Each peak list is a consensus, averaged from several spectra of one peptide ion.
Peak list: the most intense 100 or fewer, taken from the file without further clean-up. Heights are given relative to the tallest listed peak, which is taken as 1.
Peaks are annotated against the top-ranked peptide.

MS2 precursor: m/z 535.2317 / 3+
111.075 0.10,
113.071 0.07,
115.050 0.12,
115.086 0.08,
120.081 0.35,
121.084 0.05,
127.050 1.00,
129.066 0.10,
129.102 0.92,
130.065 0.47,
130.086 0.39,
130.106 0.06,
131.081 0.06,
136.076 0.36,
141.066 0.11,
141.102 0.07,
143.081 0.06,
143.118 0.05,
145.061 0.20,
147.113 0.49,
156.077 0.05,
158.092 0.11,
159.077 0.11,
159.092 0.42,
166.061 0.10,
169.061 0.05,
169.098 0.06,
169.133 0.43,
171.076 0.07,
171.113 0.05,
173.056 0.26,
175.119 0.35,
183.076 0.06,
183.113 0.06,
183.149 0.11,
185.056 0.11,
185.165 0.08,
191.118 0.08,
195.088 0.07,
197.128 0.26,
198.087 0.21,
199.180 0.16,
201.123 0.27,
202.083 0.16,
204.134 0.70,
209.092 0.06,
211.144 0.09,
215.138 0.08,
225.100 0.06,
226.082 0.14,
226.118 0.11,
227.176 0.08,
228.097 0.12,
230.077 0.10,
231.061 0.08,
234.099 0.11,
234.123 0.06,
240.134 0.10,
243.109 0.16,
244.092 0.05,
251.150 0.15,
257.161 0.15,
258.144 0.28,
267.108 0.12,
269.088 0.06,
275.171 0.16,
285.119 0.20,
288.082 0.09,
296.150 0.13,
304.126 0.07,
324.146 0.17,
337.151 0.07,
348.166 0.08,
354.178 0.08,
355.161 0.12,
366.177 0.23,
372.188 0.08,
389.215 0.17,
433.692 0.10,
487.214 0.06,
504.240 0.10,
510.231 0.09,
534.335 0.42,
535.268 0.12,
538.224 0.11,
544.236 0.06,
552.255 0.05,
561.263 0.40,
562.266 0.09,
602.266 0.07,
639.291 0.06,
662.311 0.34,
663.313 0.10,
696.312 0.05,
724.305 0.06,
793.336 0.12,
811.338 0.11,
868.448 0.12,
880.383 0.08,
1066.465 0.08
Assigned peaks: 147.11 y1 +K, 275.17 y2 +Q, 389.22 y3 +N, 504.24 y4 +D, 561.26 y5 +G, 662.31 y6 +T, 880.38 y8 +SM, 1066.47 y9 +W, 602.27 y10++ +H, 173.06 b2 +GD, 288.08 b3 +D, 538.22 b5 +IH, 724.31 b6 +W, 811.34 b7 +S, 129.10 y1-H2O, 130.09 y1-NH3, 257.16 y2-H2O, 258.14 y2-NH3, 372.19 y3-NH3, 487.21 y4-NH3, 544.24 y5-NH3, 145.06 a2, 510.23 a5, 696.31 a6, 366.18 internal DIH, 552.26 internal DIHW, 159.09 immonium W, 130.11 y1-H2O isotope, 562.27 y5 isotope, 663.31 y6 isotope
Ranked matches: {"GDDIHWSMTGDNQK": 0.99}
Mods: none
Molecular formula: C66H98N20O25S
Protein match: Formate hydrogenlyase subunit 5 (hycE, P16431)
Position in protein: 479-492
Taxon: Escherichia coli
Order not fixed by the main ion series: G1-D2

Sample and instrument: The sample was obtained from Escherichia coli. For these spectra the fragmentation method was HCD.